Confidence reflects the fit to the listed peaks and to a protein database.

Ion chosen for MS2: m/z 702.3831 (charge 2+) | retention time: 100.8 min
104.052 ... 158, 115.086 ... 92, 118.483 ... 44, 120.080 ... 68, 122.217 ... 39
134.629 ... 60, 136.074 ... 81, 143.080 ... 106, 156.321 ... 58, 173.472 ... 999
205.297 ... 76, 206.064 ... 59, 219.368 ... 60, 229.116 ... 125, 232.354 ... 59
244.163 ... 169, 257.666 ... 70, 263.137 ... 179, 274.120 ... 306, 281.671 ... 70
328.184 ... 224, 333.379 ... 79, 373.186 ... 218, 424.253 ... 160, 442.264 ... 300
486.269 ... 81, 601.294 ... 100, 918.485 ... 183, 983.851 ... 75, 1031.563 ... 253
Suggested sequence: (carb)-VMVLDYVVPTPK (high, 90%)
Error: -1.0 ppm; Intensity explained: 60%; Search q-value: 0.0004; From protein: thioredoxin-disulfide reductase (NADPH) (ROHU_016128, A0A498NL18); Measured neutral mass: 1402.752 Da
Fragment matches:
mz,ion
104.052,immonium M
115.086,a1
136.074,immonium Y
143.080,b1
229.116,int LD
244.163,y2
263.137,int YV
274.120,b2
328.184,y3-NH3
373.186,b3
424.253,y4-H2O
442.264,y4
486.269,b4
601.294,b5
918.485,y8
1031.563,y9

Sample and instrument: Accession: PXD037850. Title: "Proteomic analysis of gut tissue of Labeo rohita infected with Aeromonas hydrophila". The sample is from Labeo rohita. The sample: material: intestine tissue; treatment: vehicle (PBS injection); time: 48 hours post infection. Proteins were subjected to digestion with trypsin. Fragmentation was carried out by HCD, with Orbitrap Fusion as the instrument.